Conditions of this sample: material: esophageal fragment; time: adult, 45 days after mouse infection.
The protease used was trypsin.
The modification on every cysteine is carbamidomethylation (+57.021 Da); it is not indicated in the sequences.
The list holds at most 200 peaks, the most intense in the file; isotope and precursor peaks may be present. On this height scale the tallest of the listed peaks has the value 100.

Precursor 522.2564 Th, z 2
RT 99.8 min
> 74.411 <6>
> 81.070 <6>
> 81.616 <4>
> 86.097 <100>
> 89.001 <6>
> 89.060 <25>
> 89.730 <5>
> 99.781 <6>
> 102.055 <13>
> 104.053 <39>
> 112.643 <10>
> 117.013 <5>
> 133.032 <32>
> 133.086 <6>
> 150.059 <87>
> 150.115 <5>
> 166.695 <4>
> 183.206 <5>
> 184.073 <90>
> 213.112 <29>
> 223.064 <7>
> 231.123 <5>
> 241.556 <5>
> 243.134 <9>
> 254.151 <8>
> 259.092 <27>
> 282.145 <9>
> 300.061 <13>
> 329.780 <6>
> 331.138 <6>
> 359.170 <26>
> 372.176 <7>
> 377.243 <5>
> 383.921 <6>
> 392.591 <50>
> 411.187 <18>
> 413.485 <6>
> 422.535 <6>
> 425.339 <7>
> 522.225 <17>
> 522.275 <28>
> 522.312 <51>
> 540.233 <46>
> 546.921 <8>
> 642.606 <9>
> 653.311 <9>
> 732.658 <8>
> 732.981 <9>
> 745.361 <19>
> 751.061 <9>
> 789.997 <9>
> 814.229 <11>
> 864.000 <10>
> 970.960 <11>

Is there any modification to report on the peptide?
Yes, the peptide has cyclisation to pyroglutamate on the N-terminus.

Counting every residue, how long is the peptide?
Residues: 10.

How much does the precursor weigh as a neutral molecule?
1042.498 Da, where the mass equals 2 times (m/z − 1.00728).

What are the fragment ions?
| m/z | ion |
|---|---|
| 150.059 | y1 |
| 282.145 | b3 |
| 411.187 | b4 |
| 540.233 | b5 |
| 653.311 | b6 |
| 254.151 | a3 |
| 372.176 | int LEE |
| 86.097 | Imm-L/I |
| 102.055 | Imm-E |
| 104.053 | Imm-M |

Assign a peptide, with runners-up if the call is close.
(pyro)-QGLEELAGLM
How sure: 0.99
Other contenders: none close

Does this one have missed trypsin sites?
No.

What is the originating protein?
Putative sj-Ts1 (G4VLL6), residues 72 to 81.